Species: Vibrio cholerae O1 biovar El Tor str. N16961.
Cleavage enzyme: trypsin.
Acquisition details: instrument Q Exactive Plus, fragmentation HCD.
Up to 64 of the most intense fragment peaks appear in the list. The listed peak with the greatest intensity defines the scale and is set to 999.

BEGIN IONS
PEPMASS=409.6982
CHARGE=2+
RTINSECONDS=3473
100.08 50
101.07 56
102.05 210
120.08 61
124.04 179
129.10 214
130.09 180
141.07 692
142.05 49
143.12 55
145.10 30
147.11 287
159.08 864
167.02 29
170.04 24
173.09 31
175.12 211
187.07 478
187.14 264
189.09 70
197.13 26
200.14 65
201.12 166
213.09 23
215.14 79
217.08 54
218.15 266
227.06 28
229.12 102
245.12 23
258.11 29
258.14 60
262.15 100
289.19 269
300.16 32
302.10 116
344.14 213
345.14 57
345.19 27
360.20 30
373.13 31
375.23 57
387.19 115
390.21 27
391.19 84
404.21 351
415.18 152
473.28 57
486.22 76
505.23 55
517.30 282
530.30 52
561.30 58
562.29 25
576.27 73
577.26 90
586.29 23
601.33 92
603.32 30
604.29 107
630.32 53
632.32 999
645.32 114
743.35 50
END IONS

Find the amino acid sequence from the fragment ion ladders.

Given a precursor m/z of 409.6982 and a charge of 2+, the neutral mass equals 817.382 Da.

Start at 19.018 (water plus a proton) and follow the y series from the C-terminus:
y1 147.11: +128.09 = K
y2 218.15: +71.04 = A
y3 289.19: +71.04 = A
y4 404.21: +115.02 = D
y5 517.30: +113.09 = L/I
y6 632.32: +115.02 = D
Taking the last y ion from MH+ leaves 186.07 = a gap, perhaps W, or A + D, or E + G

Stepping through the b ions from the N-terminus, beginning from a proton (1.007):
b? 187.07: +186.06 = a gap, perhaps W, or A + D, or E + G
b? 302.10: +115.03 = D
b? 415.18: +113.08 = L/I

From these steps alone: <gap 186.06>DLDAAK. L stands for leucine or isoleucine, which have the same mass.

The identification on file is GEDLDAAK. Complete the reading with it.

Gap 186.06 -> GE (186.064)
Total: 817.382 Da calculated, 817.382 Da from the precursor.

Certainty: firm
Matched peaks:
632.32 y6
159.08 a2
187.07 b2
404.21 y4
147.11 y1
517.30 y5
289.19 y3
218.15 y2
129.10 y1-H2O
344.14 int DLD
102.05 immonium E
130.09 y1-NH3
201.12 y2-NH3
415.18 b4
302.10 b3
229.12 int DL
200.14 y2-H2O
743.35 y7-H2O
300.16 int LDA
258.11 int DAA